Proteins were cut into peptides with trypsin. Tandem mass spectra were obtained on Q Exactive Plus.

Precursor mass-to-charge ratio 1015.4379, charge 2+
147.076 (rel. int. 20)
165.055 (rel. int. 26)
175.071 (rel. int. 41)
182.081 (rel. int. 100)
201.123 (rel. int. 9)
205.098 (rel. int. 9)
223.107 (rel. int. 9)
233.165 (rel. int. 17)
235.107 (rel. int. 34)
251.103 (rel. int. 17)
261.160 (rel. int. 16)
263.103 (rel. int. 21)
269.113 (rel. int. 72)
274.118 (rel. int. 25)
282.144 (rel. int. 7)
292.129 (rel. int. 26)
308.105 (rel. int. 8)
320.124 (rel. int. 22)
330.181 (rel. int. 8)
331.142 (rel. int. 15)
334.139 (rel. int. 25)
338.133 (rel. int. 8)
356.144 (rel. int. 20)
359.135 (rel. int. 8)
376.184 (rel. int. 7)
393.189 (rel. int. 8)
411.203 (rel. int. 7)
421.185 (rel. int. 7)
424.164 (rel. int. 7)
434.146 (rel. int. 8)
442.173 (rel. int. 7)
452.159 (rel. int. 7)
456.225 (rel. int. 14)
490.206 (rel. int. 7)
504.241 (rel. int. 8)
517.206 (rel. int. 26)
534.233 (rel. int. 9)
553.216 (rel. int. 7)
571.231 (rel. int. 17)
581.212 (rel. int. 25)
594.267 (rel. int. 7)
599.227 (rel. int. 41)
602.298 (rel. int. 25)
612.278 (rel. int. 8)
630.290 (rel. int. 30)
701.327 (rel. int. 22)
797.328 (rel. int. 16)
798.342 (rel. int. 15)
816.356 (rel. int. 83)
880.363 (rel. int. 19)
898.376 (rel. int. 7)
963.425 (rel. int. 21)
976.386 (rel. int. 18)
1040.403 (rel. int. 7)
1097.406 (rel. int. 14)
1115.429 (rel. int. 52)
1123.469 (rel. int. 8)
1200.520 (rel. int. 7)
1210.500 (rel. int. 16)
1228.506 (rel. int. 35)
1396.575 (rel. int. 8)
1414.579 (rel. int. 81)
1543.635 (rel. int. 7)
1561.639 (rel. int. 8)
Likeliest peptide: FGSFC(cam)PTTC(cam)GIADFLSSY [very high, 99%]
Molecular formula: C91H128N20O29S2
Calculated mass: 2028.8598 Da
Error: +0.7 ppm
Explained intensity: 71%
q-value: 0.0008
Marked peaks: 147.076 (int(SS-CO)); 175.071 (int(SS)); 182.081 (y1); 201.123 (int(LS)); 205.098 (b2); 233.165 (int(FL-CO)); 235.107 (int(SF)); 251.103 (y2-H2O); 261.160 (int(FL)); 263.103 (int(DF)); 269.113 (y2); 274.118 (b3-H2O); 292.129 (b3); 308.105 (int(FC(cam))); 331.142 (int(C(cam)GI)); 334.139 (int(ADF)); 338.133 (y3-H2O); 356.144 (y3); 359.135 (int(C(cam)PT)); 376.184 (int(DFL)); 421.185 (b4-H2O); 452.159 (int(GSFC(cam))); 517.206 (int(PTTC(cam)G)); 571.231 (a5); 581.212 (b5-H2O); 599.227 (b5); 630.290 (int(PTTC(cam)GI)); 797.328 (b7); 880.363 (b8-H2O); 898.376 (b8); 1040.403 (b9-H2O); 1115.429 (b10); 1200.520 (a11); 1210.500 (b11-H2O); 1228.506 (b11); 1396.575 (b13-H2O); 1414.579 (b13); 1543.635 (b14-H2O); 1561.639 (b14)